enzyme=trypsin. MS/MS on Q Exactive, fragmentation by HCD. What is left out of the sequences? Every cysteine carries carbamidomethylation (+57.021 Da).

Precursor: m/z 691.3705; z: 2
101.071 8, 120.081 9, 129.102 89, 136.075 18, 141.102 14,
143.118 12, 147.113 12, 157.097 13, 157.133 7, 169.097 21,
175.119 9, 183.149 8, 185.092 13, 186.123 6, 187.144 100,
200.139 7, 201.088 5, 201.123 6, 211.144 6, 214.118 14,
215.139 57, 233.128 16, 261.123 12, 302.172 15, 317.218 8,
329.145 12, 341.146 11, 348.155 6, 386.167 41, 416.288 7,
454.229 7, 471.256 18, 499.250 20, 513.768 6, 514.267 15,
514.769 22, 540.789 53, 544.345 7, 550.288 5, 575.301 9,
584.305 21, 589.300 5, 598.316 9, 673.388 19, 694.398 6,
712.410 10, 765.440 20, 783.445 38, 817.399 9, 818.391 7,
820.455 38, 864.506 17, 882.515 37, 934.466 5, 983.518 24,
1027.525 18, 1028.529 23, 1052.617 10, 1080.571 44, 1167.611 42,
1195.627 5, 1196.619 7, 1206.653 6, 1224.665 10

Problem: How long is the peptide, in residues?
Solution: It has 12 residues.

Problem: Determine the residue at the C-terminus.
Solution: Lysine (K).

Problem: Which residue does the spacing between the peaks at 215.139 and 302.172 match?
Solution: Difference 87.033, in line with serine (S) (residue mass 87.032).

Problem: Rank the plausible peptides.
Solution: TLSPYFEQVGLK (99%)

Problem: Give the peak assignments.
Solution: 101.071 imm Q, 120.081 imm F, 129.102 y1-H2O, 136.075 imm Y, 147.113 y1, 157.097 int VG, 185.092 int SP, 187.144 a2, 201.123 int LS, 215.139 b2, 233.128 int PY-CO, 261.123 int PY, 302.172 b3, 317.218 y3, 348.155 int SPY, 416.288 y4, 540.789 y9++, 544.345 y5, 575.301 y10-H2O++, 584.305 y10++, 673.388 y6, 820.455 y7, 983.518 y8, 1080.571 y9, 1167.611 y10

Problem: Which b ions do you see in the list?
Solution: b2 and b3.